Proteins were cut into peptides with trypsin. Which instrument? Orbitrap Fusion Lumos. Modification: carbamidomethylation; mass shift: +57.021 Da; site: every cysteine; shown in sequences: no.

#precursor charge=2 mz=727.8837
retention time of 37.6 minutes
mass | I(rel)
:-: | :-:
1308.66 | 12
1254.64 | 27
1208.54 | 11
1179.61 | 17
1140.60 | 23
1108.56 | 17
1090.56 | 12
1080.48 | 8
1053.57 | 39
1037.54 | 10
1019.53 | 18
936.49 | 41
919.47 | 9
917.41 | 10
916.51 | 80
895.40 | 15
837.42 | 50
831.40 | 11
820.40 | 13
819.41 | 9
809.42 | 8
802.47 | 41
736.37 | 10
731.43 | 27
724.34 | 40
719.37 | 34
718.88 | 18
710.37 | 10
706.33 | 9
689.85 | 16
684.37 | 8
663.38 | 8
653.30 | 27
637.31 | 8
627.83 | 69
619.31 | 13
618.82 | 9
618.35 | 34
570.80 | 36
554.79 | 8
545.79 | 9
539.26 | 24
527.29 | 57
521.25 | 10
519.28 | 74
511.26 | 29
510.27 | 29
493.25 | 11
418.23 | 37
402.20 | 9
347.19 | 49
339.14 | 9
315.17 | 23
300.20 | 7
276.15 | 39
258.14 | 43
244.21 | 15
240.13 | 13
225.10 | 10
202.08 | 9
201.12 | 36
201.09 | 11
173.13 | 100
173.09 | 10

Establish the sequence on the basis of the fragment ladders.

With a charge of 2+, the precursor at m/z 727.8837 amounts to 1453.753 Da as a neutral molecule.

y series from the C-terminal end, starting value H2O + H+ (19.018):
y2 276.15: +257.13 = a gap (could be A + W, or E + K, or R + T, in either order)
y3 347.19: +71.04 = A
y4 418.23: +71.04 = A
y5 519.28: +101.05 = T
y6 618.35: +99.07 = V
y7 731.43: +113.08 = L/I
y8 802.47: +71.04 = A
y9 916.51: +114.04 = N
y10 1053.57: +137.06 = H
y11 1140.60: +87.03 = S
y12 1254.64: +114.04 = N
The gap from the last y ion to the whole peptide (MH+) is 200.12, which corresponds to a gap (could be L/I + S, or T + V, in either order)

The b ladder begins at 1.007 (a proton) and is read from the N-terminus:
b2 201.12: +200.11 = a gap (could be L/I + S, or T + V, in either order)
b3 315.17: +114.05 = N
b4 402.20: +87.03 = S
b5 539.26: +137.06 = H
b6 653.30: +114.04 = N
b7 724.34: +71.04 = A
b8 837.42: +113.08 = L/I
b9 936.49: +99.07 = V
b10 1037.54: +101.05 = T
b12 1179.61: +142.07 = perhaps A + A
b13 1308.66: +129.05 = E
What remains between the final b ion and the whole peptide (MH+, less water)? 128.09 = K

Sequence with mass gaps: [200.11 Da]NSHNALVTAAEK. Mass does not tell L from I, so L stands for either.

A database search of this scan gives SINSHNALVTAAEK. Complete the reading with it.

200.11 Da is SI, whose residues add up to 200.116.
The peptide's calculated mass is 1453.753 Da.

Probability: 0.99
Ion assignments: [(173.09, "int TA"), (173.13, "a2"), (201.09, "int AE"), (201.12, "b2"), (202.08, "int NS"), (225.10, "int SH"), (258.14, "y2-H2O"), (276.15, "y2"), (315.17, "b3"), (339.14, "int NSH"), (347.19, "y3"), (402.20, "b4"), (418.23, "y4"), (510.27, "b10-H2O 2+"), (511.26, "a5"), (519.28, "y5"), (521.25, "b5-H2O"), (527.29, "y10 2+"), (539.26, "b5"), (545.79, "b11-H2O 2+"), (554.79, "b11 2+"), (570.80, "y11 2+"), (618.35, "y6"), (618.82, "y12-H2O 2+"), (619.31, "y12-NH3 2+"), (627.83, "y12 2+"), (653.30, "b6"), (684.37, "y13 2+"), (706.33, "b7-H2O"), (718.88, "parent-H2O 2+"), (719.37, "parent-NH3 2+"), (724.34, "b7"), (731.43, "y7"), (802.47, "y8"), (809.42, "a8"), (819.41, "b8-H2O"), (820.40, "b8-NH3"), (837.42, "b8"), (916.51, "y9"), (936.49, "b9"), (1019.53, "b10-H2O"), (1037.54, "b10"), (1053.57, "y10"), (1090.56, "b11-H2O"), (1140.60, "y11"), (1179.61, "b12"), (1254.64, "y12"), (1308.66, "b13")]